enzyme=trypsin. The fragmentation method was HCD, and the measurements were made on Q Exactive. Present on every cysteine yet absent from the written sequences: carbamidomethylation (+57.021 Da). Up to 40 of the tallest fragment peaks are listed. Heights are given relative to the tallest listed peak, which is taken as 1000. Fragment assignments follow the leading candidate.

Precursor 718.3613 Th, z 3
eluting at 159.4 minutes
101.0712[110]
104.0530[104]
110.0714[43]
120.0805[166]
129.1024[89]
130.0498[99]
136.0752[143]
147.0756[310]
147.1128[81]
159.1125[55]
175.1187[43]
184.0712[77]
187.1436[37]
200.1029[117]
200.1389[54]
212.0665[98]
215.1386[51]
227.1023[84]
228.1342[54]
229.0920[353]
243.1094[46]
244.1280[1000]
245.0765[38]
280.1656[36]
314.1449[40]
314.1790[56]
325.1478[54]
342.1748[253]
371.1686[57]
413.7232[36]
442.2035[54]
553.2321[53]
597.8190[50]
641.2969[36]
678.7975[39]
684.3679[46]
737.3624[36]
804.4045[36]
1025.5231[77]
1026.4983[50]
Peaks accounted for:
101.0712 → Imm-Q
104.0530 → Imm-M
130.0498 → y1-NH3+
147.0756 → y1+
187.1436 → int. LT-CO
200.1029 → int. QA
200.1389 → int. NI-CO
212.0665 → b2-NH3+
215.1386 → int. LT
227.1023 → y2-NH3+
228.1342 → int. NI
229.0920 → b2+
243.1094 → int. NQ
244.1280 → y2+
314.1449 → int. QAN
314.1790 → a3+
325.1478 → b3-NH3+
342.1748 → b3+
371.1686 → int. NQQ
442.2035 → int. QANQ
684.3679 → b6+
1025.5231 → b10+
Putative peptide: NNILTQAAQAMLAQANQQPQ [90%]
Modified residues: none; Elemental formula: C89H149N29O31S; Theoretical neutral mass: 2152.0695 Da; Precursor error: -3.4 ppm; Bond coverage: 6 of 19; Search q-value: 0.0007; Neutral mass: 2152.062 Da; Termini: one end was not made by the enzyme; Stretches of unproven order: L4-Q6, A7-A10, M11-Q18